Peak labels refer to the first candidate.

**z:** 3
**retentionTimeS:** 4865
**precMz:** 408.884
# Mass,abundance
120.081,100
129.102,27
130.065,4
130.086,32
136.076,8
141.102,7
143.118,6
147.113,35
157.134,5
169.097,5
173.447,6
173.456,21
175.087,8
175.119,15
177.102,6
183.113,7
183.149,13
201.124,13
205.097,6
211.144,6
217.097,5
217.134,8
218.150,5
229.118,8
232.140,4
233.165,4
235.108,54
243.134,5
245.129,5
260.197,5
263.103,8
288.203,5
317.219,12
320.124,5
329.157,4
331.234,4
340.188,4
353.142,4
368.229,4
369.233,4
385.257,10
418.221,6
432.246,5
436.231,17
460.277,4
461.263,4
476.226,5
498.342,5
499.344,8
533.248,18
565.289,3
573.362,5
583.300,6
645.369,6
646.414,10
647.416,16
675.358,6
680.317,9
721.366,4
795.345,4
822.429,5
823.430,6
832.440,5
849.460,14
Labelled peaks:
120.081,imm(F)
129.102,y(1)-H2O
130.086,y(1)-NH3
147.113,y(1)
201.124,a(2)
229.118,b(2)
260.197,y(2)
317.219,y(3)
320.124,int DFG
329.157,int GRN[Deamidated]
418.221,int GFGR
432.246,y(4)
476.226,int FGRN[Deamidated]
645.369,y(6)
832.440,y(8)-NH3
849.460,y(8)
Interpretation: IDFGFGRN[Deamidated]GIK
Conf.: 98%
Other contenders: n/a
Formula: C56H85N15O16
Theoretical neutral mass: 1223.6299 Da
Share of listed intensity explained: 42%
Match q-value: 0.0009
Protein: Putative alanine racemase (HMPREF0397_1525, D5RE90)
Precursor neutral mass: 1223.630 Da
Residues whose order the peaks leave open: I1-D2, G4-F5, G6-R7

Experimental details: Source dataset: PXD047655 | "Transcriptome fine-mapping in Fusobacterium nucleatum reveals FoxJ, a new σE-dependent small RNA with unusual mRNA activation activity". The sample material stems from Fusobacterium nucleatum subsp. nucleatum ATCC 23726. The proteins were cleaved with trypsin. The peptide ions were fragmented by HCD; the mass spectrometer was Orbitrap Fusion.